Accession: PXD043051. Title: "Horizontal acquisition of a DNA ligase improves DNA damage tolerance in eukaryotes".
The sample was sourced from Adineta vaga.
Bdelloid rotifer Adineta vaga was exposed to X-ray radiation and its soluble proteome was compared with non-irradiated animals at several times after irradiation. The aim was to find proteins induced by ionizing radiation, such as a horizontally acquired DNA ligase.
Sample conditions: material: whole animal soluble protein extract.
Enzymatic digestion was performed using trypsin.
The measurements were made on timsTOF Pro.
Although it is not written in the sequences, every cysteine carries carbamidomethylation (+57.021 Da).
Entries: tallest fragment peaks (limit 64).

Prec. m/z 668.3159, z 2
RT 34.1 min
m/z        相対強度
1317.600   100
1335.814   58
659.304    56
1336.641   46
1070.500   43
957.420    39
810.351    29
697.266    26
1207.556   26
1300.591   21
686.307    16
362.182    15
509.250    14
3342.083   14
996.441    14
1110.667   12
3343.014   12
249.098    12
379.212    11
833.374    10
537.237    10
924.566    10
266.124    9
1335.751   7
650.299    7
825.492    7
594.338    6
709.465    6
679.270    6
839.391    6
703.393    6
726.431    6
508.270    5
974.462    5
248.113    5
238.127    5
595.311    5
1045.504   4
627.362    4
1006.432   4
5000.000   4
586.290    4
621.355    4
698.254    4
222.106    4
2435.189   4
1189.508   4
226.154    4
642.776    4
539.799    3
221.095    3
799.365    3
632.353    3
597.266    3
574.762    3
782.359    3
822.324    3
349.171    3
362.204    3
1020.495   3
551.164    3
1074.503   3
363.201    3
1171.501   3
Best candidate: QHLFICGMSDK
Match confidence: 0.99
Other contenders: -
Precursor error: +4.6 ppm; Backbone bonds with an ion: 9 of 10; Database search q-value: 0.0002
Fragment matches:
238.127 → a2
248.113 → b2-H2O
249.098 → b2-NH3
266.124 → b2
349.171 → y3
362.182 → b3-NH3
379.212 → b3
508.270 → b4-H2O
509.250 → b4-NH3
537.237 → y5
621.355 → b5-H2O
659.304 → precursor-H2O²⁺
697.266 → y6
782.359 → b6-NH3
810.351 → y7
839.391 → b7-NH3
957.420 → y8
1070.500 → y9
1074.503 → b9
1171.501 → b10-H2O
1189.508 → b10
1207.556 → y10